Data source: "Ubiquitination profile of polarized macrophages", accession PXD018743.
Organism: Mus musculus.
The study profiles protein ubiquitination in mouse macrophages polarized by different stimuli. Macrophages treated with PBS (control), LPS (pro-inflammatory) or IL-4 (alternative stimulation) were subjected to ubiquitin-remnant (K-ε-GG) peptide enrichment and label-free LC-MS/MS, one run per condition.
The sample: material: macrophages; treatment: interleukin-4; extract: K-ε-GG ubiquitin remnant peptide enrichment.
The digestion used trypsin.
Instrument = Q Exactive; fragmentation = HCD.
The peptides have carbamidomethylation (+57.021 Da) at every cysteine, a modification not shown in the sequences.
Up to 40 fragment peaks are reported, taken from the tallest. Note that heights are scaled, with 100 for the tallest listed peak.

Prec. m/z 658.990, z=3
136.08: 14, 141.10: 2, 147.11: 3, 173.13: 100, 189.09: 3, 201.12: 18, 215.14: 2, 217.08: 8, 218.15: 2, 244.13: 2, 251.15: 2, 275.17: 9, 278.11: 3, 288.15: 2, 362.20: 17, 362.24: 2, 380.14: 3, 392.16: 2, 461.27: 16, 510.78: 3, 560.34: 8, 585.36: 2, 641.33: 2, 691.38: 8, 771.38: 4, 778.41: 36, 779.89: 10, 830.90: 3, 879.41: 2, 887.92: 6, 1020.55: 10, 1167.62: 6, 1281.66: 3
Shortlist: {"SLSEYNNFK(+114.04)SMVVSGAK": "very high"}
Modified residues: a diglycine remnant of ubiquitin on K9; Formula: C85H135N23O29S; Theoretical neutral mass: 1973.9517 Da; Explained intensity: 96%; Cleavages seen: 14 of 16; Protein match: DNA-directed RNA polymerase II subunit RPB1 (Polr2a, P08775); Protein positions: 759-775; Organism: Mus musculus
Fragment matches: immonium Y (136.08); y1 (147.11); a2 (173.13); internal SE-CO (189.09); b2 (201.12); internal SE (217.08); y2 (218.15); internal VSG (244.13); y3 (275.17); internal YN (278.11); b3 (288.15); y4 (362.20); internal SEY (380.14); internal YNN (392.16); y5 (461.27); y9++ (510.78); y6 (560.34); y11++ (641.33); y7 (691.38); y13-NH3++ (771.38); y8 (778.41); y13++ (779.89); b15++ (879.41); y15++ (887.92); y9 (1020.55); y10 (1167.62); y11 (1281.66)